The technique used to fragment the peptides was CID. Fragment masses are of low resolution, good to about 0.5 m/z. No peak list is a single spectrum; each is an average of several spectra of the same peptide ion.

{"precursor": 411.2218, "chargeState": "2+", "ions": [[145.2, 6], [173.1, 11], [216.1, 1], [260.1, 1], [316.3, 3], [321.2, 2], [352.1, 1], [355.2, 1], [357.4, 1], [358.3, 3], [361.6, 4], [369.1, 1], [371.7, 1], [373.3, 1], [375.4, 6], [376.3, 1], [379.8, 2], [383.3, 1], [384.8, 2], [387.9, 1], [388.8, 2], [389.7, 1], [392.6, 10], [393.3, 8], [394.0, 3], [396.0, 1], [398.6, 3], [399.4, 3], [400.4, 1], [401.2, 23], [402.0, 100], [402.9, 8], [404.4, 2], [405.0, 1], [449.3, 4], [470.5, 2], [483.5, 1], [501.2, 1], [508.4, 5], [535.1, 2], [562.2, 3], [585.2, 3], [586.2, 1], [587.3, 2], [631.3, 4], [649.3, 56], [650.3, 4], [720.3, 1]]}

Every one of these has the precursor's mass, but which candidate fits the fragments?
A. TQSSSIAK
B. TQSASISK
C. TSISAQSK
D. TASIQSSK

Candidate D, TASIQSSK. b and y ions matched in the spectrum: 2 for A, 2 for B, 2 for C and 9 for D.

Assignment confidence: very strong, 99%
Identified fragments:
145.2  a2
173.1  b2
321.2  y3
402.0  parent-H2O++
449.3  y4
562.2  y5
631.3  y6-H2O
649.3  y6
650.3  y6 13C